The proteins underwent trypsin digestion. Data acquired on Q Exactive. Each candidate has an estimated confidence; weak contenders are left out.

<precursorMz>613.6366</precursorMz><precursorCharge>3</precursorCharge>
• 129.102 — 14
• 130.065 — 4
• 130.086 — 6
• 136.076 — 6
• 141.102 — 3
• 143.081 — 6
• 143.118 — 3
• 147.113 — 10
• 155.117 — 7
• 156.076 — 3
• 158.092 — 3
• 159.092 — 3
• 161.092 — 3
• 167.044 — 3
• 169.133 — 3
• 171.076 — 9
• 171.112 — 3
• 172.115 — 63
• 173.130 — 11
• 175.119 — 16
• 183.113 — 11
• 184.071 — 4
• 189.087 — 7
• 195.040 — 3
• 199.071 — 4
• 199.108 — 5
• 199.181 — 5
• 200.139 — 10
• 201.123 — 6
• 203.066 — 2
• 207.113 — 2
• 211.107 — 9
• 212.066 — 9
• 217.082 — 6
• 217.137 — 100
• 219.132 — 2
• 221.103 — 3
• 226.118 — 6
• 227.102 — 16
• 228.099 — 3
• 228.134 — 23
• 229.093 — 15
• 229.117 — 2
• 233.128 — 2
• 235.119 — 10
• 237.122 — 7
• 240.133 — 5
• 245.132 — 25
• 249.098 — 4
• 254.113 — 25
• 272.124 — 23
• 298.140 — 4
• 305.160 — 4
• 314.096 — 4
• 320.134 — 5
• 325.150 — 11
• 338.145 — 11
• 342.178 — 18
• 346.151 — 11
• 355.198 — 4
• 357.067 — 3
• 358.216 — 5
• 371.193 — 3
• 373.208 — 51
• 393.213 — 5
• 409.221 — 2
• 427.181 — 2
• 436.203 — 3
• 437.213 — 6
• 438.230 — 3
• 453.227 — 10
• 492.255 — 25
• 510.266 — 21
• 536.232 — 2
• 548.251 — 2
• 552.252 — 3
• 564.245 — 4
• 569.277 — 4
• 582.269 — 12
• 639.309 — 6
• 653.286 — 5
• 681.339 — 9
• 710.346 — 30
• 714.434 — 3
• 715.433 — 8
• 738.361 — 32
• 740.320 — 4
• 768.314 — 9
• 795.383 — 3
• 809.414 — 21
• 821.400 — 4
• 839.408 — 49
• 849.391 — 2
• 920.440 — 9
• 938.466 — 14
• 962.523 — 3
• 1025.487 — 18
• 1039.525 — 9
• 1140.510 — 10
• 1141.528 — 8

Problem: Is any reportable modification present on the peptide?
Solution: No.

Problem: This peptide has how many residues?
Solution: Its length is 16 residues.

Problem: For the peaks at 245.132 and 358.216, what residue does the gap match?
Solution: The gap equals 113.084 and corresponds to leucine or isoleucine (L/I), which has a residue mass of 113.084.

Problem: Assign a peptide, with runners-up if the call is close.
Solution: MLLNNLDSEVAEHPEK
P(correct): 99%
Other candidates: n/a

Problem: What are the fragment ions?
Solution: 129.102 (y1-H2O), 130.086 (y1-NH3), 147.113 (y1), 217.137 (a2), 245.132 (b2), 320.134 (AEH-H2O internal), 338.145 (AEH internal), 342.178 (LNN internal), 355.198 (y3-H2O), 358.216 (b3), 373.208 (y3), 437.213 (VAEH internal), 492.255 (y4-H2O), 510.266 (y4), 569.277 (b5-NH3), 639.309 (y5), 710.346 (y6), 809.414 (y7), 920.440 (y8-H2O), 1025.487 (y9), 1140.510 (y10)

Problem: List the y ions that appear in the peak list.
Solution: y1, y3, y4, y5, y6, y7, y9 and y10.

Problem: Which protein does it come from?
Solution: Urocanate hydratase (hutU, A0A0B6ADB8), residues 29 to 44.